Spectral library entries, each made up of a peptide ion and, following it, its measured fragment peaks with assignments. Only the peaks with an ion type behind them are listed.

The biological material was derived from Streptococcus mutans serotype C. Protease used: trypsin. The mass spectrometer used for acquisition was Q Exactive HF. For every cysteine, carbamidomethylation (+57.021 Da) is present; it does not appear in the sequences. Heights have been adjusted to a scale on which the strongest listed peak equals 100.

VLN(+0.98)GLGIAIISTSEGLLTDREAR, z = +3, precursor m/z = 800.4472
171.113; 5 (internal GL)
175.119; 11 (y1)
185.165; 51 (a2)
187.072; 5 (internal EG)
213.160; 16 (b2)
242.149; 14 (internal GIA)
246.156; 21 (y2)
286.139; 31 (internal LN(+0.98)G)
343.162; 5 (internal N(+0.98)GLG)
385.210; 7 (b4)
515.784; 6 (y9 2+)
531.300; 20 (y4)
674.349; 6 (y12 2+)
717.864; 17 (y13 2+)
774.404; 29 (y14 2+)
830.945; 27 (y15 2+)
866.464; 87 (y16 2+)
923.007; 21 (y17 2+)
951.518; 96 (y18 2+)
1008.062; 18 (y19 2+)
1030.560; 6 (y9)
1036.571; 46 (y20 2+)
1085.078; 10 (y21-H2O 2+)
1085.569; 16 (y21-NH3 2+)
1094.086; 100 (y21 2+)
1150.621; 5 (y22 2+)
1151.124; 9 (y22 2+ isotope)
1417.682; 10 (y13-NH3)
Confidence: 99%

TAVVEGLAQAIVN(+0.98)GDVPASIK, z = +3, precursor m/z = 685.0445
145.097; 27 (a2)
147.112; 6 (y1)
173.092; 45 (b2)
200.103; 11 (internal AQ)
238.118; 7 (internal PAS-H2O)
256.129; 6 (internal PAS)
272.159; 38 (b3)
286.138; 9 (internal VEG)
347.230; 9 (y3)
515.318; 100 (y5)
614.383; 28 (y6)
670.374; 23 (b7)
741.408; 10 (b8)
786.436; 48 (y8)
869.471; 13 (b9)
901.459; 91 (y9)
940.499; 11 (b10)
1000.535; 65 (y10)
1113.612; 9 (y11)
Confidence: 99%